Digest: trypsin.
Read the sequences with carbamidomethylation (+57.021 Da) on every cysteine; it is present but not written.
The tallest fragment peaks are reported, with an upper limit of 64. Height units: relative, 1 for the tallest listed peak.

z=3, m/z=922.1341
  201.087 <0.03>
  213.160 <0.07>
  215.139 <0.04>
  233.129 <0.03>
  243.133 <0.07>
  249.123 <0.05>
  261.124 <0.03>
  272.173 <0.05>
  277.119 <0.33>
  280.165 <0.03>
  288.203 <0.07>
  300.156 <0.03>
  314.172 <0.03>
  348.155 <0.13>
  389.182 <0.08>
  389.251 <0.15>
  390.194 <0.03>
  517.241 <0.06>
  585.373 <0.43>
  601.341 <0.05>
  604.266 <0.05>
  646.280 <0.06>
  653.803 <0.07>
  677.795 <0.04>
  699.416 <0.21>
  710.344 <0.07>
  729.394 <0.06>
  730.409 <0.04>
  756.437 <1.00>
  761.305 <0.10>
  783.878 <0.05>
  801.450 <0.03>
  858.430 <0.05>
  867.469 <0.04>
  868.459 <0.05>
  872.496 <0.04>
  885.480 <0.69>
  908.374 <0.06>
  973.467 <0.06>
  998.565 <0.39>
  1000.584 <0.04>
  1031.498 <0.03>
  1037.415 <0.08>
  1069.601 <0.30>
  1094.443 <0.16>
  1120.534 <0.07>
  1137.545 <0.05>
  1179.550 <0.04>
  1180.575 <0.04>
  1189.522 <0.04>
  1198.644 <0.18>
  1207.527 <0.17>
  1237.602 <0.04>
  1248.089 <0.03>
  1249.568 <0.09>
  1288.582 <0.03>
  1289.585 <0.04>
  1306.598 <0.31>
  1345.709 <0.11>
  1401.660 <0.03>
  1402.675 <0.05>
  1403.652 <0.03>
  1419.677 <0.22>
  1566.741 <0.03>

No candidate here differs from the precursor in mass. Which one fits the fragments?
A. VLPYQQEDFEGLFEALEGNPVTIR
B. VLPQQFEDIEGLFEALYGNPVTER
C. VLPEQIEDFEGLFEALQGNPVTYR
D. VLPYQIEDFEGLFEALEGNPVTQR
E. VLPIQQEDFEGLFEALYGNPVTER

A, sequence VLPYQQEDFEGLFEALEGNPVTIR.

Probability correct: 99%
Explained peaks:
201.09,int EA
213.16,b2
215.14,int TI
233.13,int PY-CO
243.13,int LE
249.12,int FE-CO
261.12,int PY
277.12,int FE
288.20,y2
300.16,int EGL
314.17,int EAL
348.16,int FEA
389.18,int PYQ
389.25,y3
517.24,int PYQQ
585.37,y5
601.34,b5
646.28,int PYQQE
699.42,y6
729.39,b6
756.44,y7
858.43,b7
867.47,y8-H2O
868.46,y8-NH3
885.48,y8
973.47,b8
998.57,y9
1069.60,y10
1120.53,b9
1198.64,y11
1249.57,b10
1288.58,b11-H2O
1289.59,b11-H2O iso1
1306.60,b11
1345.71,y12
1401.66,b12-H2O
1402.68,b12-H2O iso1
1419.68,b12
1566.74,b13